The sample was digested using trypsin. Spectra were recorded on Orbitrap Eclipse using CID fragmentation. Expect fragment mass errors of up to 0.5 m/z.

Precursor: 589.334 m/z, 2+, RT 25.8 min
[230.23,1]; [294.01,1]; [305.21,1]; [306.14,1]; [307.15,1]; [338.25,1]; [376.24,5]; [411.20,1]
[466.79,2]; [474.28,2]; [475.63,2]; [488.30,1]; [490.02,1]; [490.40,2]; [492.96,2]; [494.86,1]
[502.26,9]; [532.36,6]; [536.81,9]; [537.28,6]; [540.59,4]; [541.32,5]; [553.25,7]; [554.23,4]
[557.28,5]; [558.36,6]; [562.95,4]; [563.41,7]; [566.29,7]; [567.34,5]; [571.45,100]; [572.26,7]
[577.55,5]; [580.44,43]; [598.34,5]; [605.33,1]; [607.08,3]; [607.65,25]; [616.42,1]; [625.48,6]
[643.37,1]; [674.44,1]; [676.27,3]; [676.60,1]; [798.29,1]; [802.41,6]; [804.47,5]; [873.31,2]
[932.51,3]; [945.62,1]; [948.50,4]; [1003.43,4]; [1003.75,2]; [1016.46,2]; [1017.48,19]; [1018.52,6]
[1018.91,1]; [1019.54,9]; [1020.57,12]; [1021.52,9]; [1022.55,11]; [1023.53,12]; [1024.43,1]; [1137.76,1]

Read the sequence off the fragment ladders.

Precursor at m/z 589.334 and 2+, hence neutral mass 1176.653 Da.

b series, read from the N-terminus, starting from a proton (1.007):
b1 376.24: +375.23 = A with the terminal +304.21
b? 676.27: +300.03 = possibly H + Y, or N + W (order not shown)
b? 804.47: +128.20 = Q
b? 932.51: +128.04 = Q
b? 1003.43: +70.92 = A
MH+ minus water minus the last b ion: 156.22 = R

Partial sequence: (tmtpro)-A<300.03>QQAR.

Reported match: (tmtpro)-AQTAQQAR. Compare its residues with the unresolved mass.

The gap of 300.03 is QTA, calculated 300.143.
Whole peptide: calculated 1176.654 Da, measured 1176.653.

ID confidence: 99%
Fragment assignments: 502.26: y4; 802.41: y7 +QTA; 376.24: b1 +(tmtpro)-A; 676.27: b4 +QTA; 804.47: b5 +Q; 932.51: b6 +Q; 1003.43: b7 +A; 577.55: a3; 580.44: p-H2O++